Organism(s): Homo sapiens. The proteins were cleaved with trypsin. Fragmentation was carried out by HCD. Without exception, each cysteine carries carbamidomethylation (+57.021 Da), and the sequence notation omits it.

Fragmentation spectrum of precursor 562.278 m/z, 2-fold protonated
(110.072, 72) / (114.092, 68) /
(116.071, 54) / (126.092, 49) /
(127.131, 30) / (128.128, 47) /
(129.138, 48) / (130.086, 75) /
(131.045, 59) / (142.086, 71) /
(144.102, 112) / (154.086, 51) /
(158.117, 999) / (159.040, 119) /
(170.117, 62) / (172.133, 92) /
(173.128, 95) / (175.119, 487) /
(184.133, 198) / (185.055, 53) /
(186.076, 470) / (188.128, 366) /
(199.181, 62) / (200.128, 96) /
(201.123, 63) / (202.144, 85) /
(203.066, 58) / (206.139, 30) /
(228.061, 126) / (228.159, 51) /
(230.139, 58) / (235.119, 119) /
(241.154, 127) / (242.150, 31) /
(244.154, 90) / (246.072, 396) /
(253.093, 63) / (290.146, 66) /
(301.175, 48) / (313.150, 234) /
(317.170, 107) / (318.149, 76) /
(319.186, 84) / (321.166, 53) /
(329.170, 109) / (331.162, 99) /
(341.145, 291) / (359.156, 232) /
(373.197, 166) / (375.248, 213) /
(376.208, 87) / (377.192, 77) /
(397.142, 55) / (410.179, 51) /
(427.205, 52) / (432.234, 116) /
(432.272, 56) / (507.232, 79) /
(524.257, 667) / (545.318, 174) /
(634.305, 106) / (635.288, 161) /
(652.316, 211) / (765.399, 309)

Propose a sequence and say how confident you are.
(+43.01)-DSLIQPHDR, probability 0.99

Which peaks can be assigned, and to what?
110.072,imm H
131.045,a1
159.040,b1
173.128,int(SL-CO)
175.119,y1
201.123,int(SL)
228.061,b2-H2O
235.119,int(PH)
242.150,int(IQ)
246.072,b2
253.093,int(HD)
290.146,y2
318.149,y5-NH3 2+
331.162,a3
341.145,b3-H2O
359.156,b3
410.179,y3-NH3
427.205,y3
507.232,y4-NH3
524.257,y4
634.305,y5-H2O
635.288,y5-NH3
652.316,y5
765.399,y6